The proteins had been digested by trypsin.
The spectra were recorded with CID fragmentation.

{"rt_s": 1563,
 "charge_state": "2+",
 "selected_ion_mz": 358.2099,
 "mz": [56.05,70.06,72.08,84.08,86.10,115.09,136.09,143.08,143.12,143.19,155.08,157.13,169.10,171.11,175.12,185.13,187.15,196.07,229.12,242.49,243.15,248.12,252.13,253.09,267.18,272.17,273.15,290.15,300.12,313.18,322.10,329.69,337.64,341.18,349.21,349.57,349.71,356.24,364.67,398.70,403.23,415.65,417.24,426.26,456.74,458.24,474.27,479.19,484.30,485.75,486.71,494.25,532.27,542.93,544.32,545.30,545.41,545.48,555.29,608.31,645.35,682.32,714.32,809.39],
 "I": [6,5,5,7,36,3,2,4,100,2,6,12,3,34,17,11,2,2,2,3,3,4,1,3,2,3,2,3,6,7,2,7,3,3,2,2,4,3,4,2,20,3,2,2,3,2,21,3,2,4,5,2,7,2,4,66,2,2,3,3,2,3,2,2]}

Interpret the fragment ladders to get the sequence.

Converting the precursor at m/z 358.2099 (2+) to neutral mass gives 714.405 Da.

y series read C-terminus first; origin at water plus a proton (19.018):
y1 175.12: +156.10 = R
y2 290.15: +115.03 = D
y3 403.23: +113.08 = L/I
y4 474.27: +71.04 = A
y5 545.30: +71.03 = A
From: last y ion; to: whole peptide (MH+); difference: 170.11 = a gap that could be A + V, or G + L/I

Series: b; read from: N-terminus; start: a proton (1.007):
b2 171.11: +170.10 = a gap that could be A + V, or G + L/I
b4 313.18: +142.07 = a mass that would fit A + A
b5 426.26: +113.08 = L/I
From the last b ion up to MH+ less water: 271.14 = a gap that could be D + R

What the steps support is (170.10 Da)AALDR; they leave the rest open. Mass does not tell L from I, so L stands for either.

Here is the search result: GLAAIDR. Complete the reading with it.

170.10 Da is GL, whose residues add up to 170.106.
Calculated mass 714.402 Da; observed 714.405 Da.

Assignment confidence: very high, 99%
Marked peaks: immonium L/I = 86.10 | internal-AA-CO = 115.09 | internal-AA = 143.08 | a2 = 143.12 | internal-LA-CO = 157.13 | b2 = 171.11 | y1 = 175.12 | internal-LA = 185.13 | y4-NH3++ = 229.12 | y2 = 290.15 | b4 = 313.18 | y6++ = 329.69 | parent-H2O++ = 349.21 | y3 = 403.23 | b5 = 426.26 | y4 = 474.27 | y5 = 545.30